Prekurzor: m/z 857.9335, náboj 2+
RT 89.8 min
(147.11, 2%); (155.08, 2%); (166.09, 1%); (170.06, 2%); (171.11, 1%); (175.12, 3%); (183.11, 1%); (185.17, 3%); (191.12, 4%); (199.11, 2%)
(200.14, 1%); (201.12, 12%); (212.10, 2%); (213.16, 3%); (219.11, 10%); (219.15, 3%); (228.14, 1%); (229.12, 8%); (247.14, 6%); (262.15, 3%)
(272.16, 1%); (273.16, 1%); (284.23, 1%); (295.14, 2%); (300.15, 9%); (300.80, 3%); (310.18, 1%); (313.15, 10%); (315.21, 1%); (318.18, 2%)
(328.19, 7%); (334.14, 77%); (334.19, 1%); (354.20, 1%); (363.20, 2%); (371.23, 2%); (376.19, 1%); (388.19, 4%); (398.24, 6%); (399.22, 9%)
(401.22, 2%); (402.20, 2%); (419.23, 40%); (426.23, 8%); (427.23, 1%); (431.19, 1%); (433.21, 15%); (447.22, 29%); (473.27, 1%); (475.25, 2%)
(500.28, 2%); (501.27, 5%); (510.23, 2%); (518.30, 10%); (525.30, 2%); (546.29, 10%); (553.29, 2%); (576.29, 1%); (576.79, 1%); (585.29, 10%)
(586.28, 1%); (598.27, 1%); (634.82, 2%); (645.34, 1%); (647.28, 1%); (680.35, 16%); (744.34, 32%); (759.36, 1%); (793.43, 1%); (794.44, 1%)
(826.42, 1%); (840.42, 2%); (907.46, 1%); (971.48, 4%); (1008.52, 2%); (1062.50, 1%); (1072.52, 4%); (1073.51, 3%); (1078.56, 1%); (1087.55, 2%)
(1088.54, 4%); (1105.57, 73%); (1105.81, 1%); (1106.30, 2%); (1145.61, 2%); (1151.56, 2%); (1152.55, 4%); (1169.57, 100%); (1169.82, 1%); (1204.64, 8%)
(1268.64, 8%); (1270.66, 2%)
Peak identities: 175.12: y1+ +R; 262.15: y2+ +S; 363.20: y3+ +T; 510.23: y4+ +M(ox); 647.28: y5+ +H; 744.34: y6+ +P; 971.48: y8+ +NI; 1072.52: y9+ +T; 1169.57: y10+ +P; 585.29: y10++; 1268.64: y11+ +V; 634.82: y11++; 219.11: b2+ +FA; 334.14: b3+ +D; 447.22: b4+ +I; 546.29: b5+ +V; 680.35: y6-CH4SO+; 793.43: y7-CH4SO+; 1008.52: y9-CH4SO+; 1105.57: y10-CH4SO+; 1151.56: y10-H2O+; 1152.55: y10-NH3+; 553.29: y10-CH4SO++; 576.29: y10-H2O++; 1204.64: y11-CH4SO+; 840.42: b8-H2O+; 191.12: a2+; 419.23: a4+; 518.30: a5+; 171.11: internal-PT-CO; 185.17: internal-IV-CO; 199.11: internal-PT; 200.14: internal-NI-CO; 201.12: internal-DI-CO; 213.16: internal-IV; 228.14: internal-NI; 229.12: internal-DI; 295.14: internal-PTN-H2O; 300.15: internal-ADI; 313.15: internal-PTN; 328.19: internal-DIV; 399.22: internal-ADIV; 426.23: internal-PTNI; 576.79: y10-H2O++ M+1
Best hit: FADIVPTNIPHM(ox)TSR (very high, 99%)
Modified residues: oxidation on M12
Calculated monoisotopic mass: 1713.8508 Da
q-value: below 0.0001
Measured neutral mass: 1713.852 Da
Order not fixed by the main ion series: F1-A2, N8-I9

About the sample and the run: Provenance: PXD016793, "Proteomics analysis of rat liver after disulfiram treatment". The sample derives from Rattus norvegicus. Sample conditions: strain: Sprague-Dawley; material: liver; treatment: none (standard diet alone); dose: 0 mg/kg body weight; medium: standard diet; time: 12 weeks. Digestion protease: trypsin. MS/MS on Q Exactive, fragmentation by HCD.